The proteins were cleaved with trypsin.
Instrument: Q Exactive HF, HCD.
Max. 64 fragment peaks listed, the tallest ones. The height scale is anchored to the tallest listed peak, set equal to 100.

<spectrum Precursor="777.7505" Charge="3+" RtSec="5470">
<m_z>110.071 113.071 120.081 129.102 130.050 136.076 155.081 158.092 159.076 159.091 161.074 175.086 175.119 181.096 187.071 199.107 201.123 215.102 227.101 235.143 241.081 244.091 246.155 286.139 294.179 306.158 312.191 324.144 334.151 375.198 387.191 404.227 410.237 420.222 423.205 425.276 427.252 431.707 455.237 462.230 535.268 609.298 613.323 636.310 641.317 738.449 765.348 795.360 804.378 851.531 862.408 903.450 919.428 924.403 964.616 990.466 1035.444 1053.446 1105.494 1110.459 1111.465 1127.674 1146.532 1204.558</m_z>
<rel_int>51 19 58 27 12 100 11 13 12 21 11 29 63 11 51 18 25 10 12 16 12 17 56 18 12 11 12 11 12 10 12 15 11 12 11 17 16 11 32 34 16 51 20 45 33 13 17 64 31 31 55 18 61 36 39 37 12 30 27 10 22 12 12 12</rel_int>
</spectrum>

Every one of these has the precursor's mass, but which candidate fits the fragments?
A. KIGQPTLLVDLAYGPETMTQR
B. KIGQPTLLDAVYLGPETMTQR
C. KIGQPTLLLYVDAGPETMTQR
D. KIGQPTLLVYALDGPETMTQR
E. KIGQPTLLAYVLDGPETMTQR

The answer is C.

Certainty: 0.99
Labelled peaks:
| m/z | ion |
|---|---|
| 136.076 | imm Y |
| 158.092 | y1-NH3 |
| 175.119 | y1 |
| 244.091 | int. DAG |
| 286.139 | int. VDA |
| 294.179 | int. PTL-H2O |
| 312.191 | int. PTL |
| 404.227 | y3 |
| 410.237 | b4-NH3 |
| 425.276 | int. PTLL |
| 431.707 | y7++ |
| 535.268 | y4 |
| 636.310 | y5 |
| 738.449 | b7 |
| 765.348 | y6 |
| 851.531 | b8 |
| 862.408 | y7 |
| 919.428 | y8 |
| 964.616 | b9 |
| 990.466 | y9 |
| 1105.494 | y10 |
| 1127.674 | b10 |
| 1204.558 | y11 |
Probably co-isolated: AFVHWYVGEGMEEGEFSEAR/3 at m/z 777.35, with y2 246.155, y3 375.198, b4 455.237, y4 462.230, y5 609.298, b5 641.317, y7 795.360, b6 804.378, b7 903.450, y8 924.403, y9 1053.446, b10 1146.532